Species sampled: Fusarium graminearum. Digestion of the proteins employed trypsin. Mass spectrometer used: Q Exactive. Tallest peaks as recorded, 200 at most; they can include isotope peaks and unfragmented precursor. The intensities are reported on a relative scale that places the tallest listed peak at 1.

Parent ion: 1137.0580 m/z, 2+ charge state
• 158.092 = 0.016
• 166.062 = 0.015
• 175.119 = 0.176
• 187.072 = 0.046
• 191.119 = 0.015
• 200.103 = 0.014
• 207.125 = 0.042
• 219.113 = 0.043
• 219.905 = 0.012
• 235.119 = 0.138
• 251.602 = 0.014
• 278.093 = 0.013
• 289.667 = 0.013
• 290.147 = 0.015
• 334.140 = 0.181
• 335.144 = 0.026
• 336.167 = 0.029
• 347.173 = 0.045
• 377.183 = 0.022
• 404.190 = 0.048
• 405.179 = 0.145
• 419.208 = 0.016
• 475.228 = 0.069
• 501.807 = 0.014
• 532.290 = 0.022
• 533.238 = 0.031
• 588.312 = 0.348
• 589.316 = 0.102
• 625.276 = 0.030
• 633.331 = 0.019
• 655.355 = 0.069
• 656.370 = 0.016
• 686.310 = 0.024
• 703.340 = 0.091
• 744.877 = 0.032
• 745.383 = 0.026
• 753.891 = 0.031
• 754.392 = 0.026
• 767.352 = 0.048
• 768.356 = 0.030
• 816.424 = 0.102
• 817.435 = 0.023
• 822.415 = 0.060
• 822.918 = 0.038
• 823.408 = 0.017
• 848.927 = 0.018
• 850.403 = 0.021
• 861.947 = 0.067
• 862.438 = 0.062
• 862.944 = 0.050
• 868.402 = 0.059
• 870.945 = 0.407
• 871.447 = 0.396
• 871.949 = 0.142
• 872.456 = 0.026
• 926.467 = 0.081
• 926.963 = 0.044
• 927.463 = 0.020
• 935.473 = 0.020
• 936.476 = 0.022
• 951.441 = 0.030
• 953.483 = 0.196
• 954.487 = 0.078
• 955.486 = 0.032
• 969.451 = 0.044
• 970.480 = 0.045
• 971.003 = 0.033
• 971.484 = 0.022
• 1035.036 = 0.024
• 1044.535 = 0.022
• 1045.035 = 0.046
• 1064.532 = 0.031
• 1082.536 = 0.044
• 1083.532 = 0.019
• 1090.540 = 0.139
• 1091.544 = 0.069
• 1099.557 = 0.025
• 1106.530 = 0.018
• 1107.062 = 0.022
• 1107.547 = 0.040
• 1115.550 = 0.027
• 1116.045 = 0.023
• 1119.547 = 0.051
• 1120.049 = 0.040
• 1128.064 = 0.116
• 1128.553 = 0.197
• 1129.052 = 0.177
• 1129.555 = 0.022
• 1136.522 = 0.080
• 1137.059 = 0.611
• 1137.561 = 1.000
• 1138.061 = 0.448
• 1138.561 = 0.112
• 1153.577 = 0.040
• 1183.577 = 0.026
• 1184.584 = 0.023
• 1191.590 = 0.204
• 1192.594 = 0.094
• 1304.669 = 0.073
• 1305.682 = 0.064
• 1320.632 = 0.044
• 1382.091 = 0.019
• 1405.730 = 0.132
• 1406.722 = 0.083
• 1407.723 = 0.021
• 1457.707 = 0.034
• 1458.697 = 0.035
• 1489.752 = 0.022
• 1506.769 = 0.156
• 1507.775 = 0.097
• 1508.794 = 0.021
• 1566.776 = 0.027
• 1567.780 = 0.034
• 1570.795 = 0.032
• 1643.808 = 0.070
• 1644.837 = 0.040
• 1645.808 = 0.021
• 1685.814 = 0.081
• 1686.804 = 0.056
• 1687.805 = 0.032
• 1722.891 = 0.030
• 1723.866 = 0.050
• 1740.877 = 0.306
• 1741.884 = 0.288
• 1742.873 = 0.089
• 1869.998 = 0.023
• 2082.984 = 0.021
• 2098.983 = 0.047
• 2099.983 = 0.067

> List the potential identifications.
GEFAQPHTTITHHLDLANDR
Assignment confidence: secure, 99%

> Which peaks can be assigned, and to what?
158.092 y1-17 | 175.119 y1 | 187.072 b2 | 191.119 int. FA-28 | 200.103 int. AQ | 207.125 int. PH-28 | 219.113 int. FA | 235.119 int. PH | 290.147 y2 | 334.140 b3 | 335.144 b3 isotope | 336.167 int. PHT | 347.173 int. FAQ | 377.183 a4 | 404.190 y3 | 405.179 b4 | 475.228 y4 | 533.238 b5 | 588.312 y5 | 589.316 y5 isotope | 686.310 y6-17 | 703.340 y6 | 744.877 y13-18^2 | 745.383 y13-18^2 isotope | 753.891 y13^2 | 754.392 y13^2 isotope | 767.352 b7 | 768.356 b7 isotope | 816.424 y7 | 822.415 y14^2 | 822.918 y14^2 isotope | 861.947 y15-18^2 | 862.438 y15-17^2 | 862.944 y15-17^2 isotope | 868.402 b8 | 870.945 y15^2 | 871.447 y15^2 isotope | 871.949 y15^2 2nd isotope | 872.456 y15^2 3rd isotope | 926.467 b17-18^2 | 926.963 b17-18^2 isotope | 927.463 b17-18^2 2nd isotope | 935.473 b17^2 | 951.441 b9-18 | 953.483 y8 | 954.487 y8 isotope | 955.486 y8 2nd isotope | 969.451 b9 | 970.480 y17^2 | 1035.036 y18-18^2 | 1064.532 b10-18 | 1082.536 b10 | 1083.532 b10 isotope | 1090.540 y9 | 1091.544 y9 isotope | 1099.557 y19-18^2 | 1128.064 precursor-18^2 | 1128.553 precursor-17^2 | 1129.052 precursor-17^2 isotope | 1129.555 precursor-17^2 2nd isotope | 1137.059 precursor^2 | 1137.561 precursor^2 isotope | 1138.061 precursor^2 2nd isotope | 1138.561 precursor^2 3rd isotope | 1183.577 b11 | 1184.584 b11 isotope | 1191.590 y10 | 1192.594 y10 isotope | 1304.669 y11 | 1305.682 y11 isotope | 1320.632 b12 | 1405.730 y12 | 1406.722 y12 isotope | 1407.723 y12 2nd isotope | 1457.707 b13 | 1489.752 y13-17 | 1506.769 y13 | 1507.775 y13 isotope | 1570.795 b14 | 1643.808 y14 | 1685.814 b15 | 1686.804 b15 isotope | 1687.805 b15 2nd isotope | 1722.891 y15-18 | 1723.866 y15-17 | 1740.877 y15 | 1741.884 y15 isotope | 1742.873 y15 2nd isotope | 2098.983 b19 | 2099.983 b19 isotope

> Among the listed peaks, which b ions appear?
b2, b3, b4, b5, b7, b8, b9, b10, b11, b12, b13, b14, b15, b17 and b19.